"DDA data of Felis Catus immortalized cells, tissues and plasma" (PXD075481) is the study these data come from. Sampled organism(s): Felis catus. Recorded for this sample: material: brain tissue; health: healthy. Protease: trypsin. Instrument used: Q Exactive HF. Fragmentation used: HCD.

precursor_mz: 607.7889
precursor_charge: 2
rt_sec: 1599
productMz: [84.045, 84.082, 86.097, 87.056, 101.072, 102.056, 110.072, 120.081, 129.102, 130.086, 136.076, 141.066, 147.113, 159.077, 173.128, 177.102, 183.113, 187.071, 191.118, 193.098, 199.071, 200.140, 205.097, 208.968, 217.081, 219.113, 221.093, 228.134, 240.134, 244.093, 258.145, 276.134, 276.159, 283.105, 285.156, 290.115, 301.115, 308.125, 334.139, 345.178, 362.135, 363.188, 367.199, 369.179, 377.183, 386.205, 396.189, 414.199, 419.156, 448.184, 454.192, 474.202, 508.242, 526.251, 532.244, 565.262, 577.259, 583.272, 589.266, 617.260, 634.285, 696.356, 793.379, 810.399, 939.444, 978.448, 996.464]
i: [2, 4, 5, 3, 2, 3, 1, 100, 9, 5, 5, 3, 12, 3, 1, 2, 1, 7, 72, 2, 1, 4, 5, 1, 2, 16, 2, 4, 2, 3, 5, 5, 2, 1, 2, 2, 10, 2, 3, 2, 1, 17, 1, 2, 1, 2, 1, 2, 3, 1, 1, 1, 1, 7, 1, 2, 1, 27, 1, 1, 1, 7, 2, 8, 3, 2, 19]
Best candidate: AFGENIGYSEK - 0.99
Monoisotopic mass: 1213.5615 Da
Matched intensity: 93%
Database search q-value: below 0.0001
Source protein: Sodium/potassium-transporting ATPase subunit beta (ATP1B1, A0ABI7W9M3)
Species: Felis catus
Order taken from the database: A1-F2
Fragment matches: imm E-H2O 84.045, imm K-NH3 84.082, imm L/I 86.097, imm N 87.056, imm E 102.056, imm F 120.081, y(1)-H2O 129.102, y(1)-NH3 130.086, imm Y 136.076, y(1) 147.113, internal-GE-CO 159.077, internal-FG-CO 177.102, internal-GE 187.071, a(2) 191.118, internal-GY-CO 193.098, internal-SE-H2O 199.071, internal-NI-CO 200.140, internal-FG 205.097, internal-SE 217.081, b(2) 219.113, internal-GY 221.093, internal-NI 228.134, internal-EN 244.093, y(2)-H2O 258.145, b(3) 276.134, y(2) 276.159, internal-GEN-H2O 283.105, internal-NIG 285.156, internal-GYS-H2O 290.115, internal-GEN 301.115, internal-GYS 308.125, internal-FGE 334.139, y(3)-H2O 345.178, y(3) 363.188, internal-GENI 414.199, internal-FGEN 448.184, y(4)-H2O 508.242, y(4) 526.251, y(5)-H2O 565.262, y(5) 583.272, y(6) 696.356, y(7)-NH3 793.379, y(7) 810.399, y(8) 939.444, y(9)-H2O 978.448, y(9) 996.464